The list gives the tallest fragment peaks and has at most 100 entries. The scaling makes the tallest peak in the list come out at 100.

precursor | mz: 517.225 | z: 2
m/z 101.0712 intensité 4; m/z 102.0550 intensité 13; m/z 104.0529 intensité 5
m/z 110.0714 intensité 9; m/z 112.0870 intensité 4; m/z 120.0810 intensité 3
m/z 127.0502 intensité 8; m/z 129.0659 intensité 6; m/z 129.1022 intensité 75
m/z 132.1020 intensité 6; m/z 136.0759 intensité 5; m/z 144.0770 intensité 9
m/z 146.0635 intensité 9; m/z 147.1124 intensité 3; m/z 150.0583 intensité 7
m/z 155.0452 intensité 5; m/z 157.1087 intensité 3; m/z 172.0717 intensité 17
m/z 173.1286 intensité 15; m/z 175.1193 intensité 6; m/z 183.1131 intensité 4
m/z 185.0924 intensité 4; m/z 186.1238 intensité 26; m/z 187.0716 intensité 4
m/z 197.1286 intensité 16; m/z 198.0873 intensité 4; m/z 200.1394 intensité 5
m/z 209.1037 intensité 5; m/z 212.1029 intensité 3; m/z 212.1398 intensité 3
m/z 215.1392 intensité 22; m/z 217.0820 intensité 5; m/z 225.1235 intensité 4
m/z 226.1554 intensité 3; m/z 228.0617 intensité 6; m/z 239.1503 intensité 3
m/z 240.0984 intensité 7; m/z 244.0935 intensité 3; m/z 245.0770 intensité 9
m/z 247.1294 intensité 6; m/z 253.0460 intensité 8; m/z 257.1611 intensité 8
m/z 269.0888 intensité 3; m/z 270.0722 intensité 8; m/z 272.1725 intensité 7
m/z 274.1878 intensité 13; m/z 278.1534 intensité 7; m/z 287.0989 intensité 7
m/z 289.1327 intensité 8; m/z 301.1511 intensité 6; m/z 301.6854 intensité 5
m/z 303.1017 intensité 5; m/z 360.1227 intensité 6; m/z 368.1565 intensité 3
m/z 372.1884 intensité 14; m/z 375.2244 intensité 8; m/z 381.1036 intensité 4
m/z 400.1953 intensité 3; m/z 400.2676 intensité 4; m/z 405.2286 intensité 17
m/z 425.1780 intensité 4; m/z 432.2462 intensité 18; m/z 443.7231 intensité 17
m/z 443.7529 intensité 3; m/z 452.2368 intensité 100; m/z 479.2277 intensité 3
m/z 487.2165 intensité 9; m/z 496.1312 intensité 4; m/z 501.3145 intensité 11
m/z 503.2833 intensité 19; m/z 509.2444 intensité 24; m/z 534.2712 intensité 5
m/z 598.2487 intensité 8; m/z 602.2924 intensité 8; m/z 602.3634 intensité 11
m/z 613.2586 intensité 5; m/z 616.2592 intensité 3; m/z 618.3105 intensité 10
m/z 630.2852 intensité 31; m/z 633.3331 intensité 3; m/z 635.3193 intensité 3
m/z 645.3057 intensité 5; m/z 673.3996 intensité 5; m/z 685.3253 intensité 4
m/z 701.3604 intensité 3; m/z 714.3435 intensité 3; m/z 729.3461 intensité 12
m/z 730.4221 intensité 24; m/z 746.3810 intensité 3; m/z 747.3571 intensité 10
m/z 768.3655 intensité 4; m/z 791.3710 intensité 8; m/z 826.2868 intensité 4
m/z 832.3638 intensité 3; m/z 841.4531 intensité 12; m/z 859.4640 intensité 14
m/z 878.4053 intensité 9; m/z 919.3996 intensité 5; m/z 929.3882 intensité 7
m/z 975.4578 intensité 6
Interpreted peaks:
- 102.0550: E immonium
- 132.1020: y1
- 144.0770: a2
- 155.0452: b2-17
- 172.0717: b2
- 247.1294: y2
- 269.0888: b3-18
- 270.0722: b3-17
- 287.0989: b3
- 375.2244: y3
- 432.2462: y4
- 503.2833: y5
- 618.3105: y6
- 729.3461: y7-18
- 747.3571: y7
- 919.3996: y9
Putative IDs:
* NGDEDAGKDL (0.99)
Mods: none; Molecular formula: C40H64N12O20; Calculated monoisotopic mass: 1032.4360 Da; Share of listed intensity explained: 17%; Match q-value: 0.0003; Source protein: NUC153 domain-containing protein (CELE_F58B3.4, Q20969); Protein's organism: Caenorhabditis elegans

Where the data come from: Species: Caenorhabditis elegans. Sample details: strain: syp-4::ha(ie29); gfp::cosa-1(meIs8); genotype: HA-tagged SYP-4, GFP-tagged COSA-1; material: meiotic nuclei from germline; time: young adult (48 hours after L1); medium: peptone-enriched nematode growth medium with E. coli OP50; treatment: bait: anti-HA antibody (SYP-4::HA); extract: anti-HA immunoprecipitation, in-gel digestion. The proteins had been digested by chymotrypsin.